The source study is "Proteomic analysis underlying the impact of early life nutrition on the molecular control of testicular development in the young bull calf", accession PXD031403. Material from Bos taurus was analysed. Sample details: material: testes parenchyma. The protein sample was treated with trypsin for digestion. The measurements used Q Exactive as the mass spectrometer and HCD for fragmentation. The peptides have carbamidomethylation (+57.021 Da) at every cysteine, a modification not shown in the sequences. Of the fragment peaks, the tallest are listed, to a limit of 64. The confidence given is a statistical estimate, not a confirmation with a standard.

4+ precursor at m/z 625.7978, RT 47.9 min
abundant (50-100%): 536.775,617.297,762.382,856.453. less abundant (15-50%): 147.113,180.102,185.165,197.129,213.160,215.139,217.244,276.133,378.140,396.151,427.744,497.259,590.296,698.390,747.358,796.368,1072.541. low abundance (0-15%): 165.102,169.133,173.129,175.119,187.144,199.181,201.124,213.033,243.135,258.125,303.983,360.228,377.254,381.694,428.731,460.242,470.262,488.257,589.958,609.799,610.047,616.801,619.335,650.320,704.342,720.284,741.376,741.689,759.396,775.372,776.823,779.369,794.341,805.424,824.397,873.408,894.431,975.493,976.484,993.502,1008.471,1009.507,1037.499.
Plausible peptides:
* LMENM(+15.99)RNDIASHPPVEGSYAPR: toss-up, 50%
* LM(+15.99)ENMRNDIASHPPVEGSYAPR: toss-up, 40%
The fragments leave the site open.
Neutral mass: 2499.162 Da
Annotation for the first candidate: 175.119 y1+ | 650.320 y6+ | 779.369 y7+ | 975.493 y9+ | 1072.541 y10+ | 536.775 y10++ | 796.368 y21+++ | 609.799 precursor-CH4SO++++ | 610.047 precursor-CH4SO++++ iso1